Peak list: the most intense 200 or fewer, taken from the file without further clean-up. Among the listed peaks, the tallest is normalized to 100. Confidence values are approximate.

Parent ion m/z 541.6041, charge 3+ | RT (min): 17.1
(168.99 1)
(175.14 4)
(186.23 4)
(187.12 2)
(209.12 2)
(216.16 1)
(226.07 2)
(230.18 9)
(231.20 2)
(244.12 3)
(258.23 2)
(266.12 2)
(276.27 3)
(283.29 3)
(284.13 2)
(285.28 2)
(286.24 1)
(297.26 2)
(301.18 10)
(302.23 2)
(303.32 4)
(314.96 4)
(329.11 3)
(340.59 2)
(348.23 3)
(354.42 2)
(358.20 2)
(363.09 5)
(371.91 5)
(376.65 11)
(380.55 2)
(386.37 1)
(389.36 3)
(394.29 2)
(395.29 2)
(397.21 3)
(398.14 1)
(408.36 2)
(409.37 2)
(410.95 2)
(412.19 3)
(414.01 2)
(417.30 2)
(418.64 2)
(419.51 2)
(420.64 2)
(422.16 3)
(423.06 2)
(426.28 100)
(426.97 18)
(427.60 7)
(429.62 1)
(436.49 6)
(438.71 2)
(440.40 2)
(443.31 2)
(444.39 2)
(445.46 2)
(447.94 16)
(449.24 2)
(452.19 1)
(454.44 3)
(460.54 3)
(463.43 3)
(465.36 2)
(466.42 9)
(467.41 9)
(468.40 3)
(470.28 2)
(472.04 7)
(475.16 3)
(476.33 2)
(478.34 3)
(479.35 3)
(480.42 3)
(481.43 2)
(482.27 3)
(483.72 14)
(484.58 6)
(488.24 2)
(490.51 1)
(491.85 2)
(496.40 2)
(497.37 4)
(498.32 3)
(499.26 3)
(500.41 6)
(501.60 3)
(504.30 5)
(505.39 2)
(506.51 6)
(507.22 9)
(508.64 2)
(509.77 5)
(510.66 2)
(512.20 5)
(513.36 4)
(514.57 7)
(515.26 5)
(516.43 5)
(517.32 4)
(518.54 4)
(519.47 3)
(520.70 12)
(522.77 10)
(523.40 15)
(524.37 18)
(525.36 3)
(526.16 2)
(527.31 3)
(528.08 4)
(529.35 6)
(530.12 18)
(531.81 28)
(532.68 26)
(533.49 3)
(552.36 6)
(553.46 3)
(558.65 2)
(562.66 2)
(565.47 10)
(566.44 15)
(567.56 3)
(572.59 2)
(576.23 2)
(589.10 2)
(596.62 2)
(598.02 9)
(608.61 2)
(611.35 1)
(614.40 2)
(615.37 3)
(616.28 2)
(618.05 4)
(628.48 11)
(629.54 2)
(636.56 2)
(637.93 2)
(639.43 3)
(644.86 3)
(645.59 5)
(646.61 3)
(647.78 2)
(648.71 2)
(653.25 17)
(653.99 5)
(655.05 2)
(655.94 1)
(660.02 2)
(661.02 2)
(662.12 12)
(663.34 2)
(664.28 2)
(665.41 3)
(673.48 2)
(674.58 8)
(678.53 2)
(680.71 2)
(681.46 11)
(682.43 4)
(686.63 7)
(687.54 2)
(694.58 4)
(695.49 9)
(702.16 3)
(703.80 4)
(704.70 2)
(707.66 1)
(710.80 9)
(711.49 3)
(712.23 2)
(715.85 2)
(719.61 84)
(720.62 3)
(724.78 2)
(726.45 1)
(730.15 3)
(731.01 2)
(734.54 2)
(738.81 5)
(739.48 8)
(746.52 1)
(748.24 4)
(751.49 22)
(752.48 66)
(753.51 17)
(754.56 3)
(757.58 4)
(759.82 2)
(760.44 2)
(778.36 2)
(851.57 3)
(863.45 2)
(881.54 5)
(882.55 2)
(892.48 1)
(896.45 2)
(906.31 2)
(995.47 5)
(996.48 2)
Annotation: b2 (186.23) | y2 (276.27) | b3 (301.18) | y3 (389.36) | b5 (500.41) | y13+++ (522.77) | y4 (552.36) | y4 13C (553.46) | y10++ (598.02) | b6 (628.48) | b6 13C (629.54) | y11++ (662.12) | b12++ (674.58) | y5 (681.46) | y5 13C (682.43) | y12++ (719.61) | y6 (752.48) | y6 13C (753.51) | y7 (881.54) | y7 13C (882.55) | y8 (995.47) | y8 13C (996.48)
Assignment: GKDQAKNEAEYIEK
Conf.: high
Mods: none
Formula: C69H111N19O26
Precursor mass error: -2.6 ppm
Backbone bonds with an ion: 12 of 13
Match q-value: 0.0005
Order not fixed by the main ion series: E13-K14

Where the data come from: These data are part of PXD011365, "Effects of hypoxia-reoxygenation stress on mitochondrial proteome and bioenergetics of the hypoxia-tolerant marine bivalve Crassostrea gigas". The sample is from Magallana gigas. Proteolytic enzyme: trypsin. These are CID spectra. Fragments were measured at unit resolution, so match them within 0.5 m/z.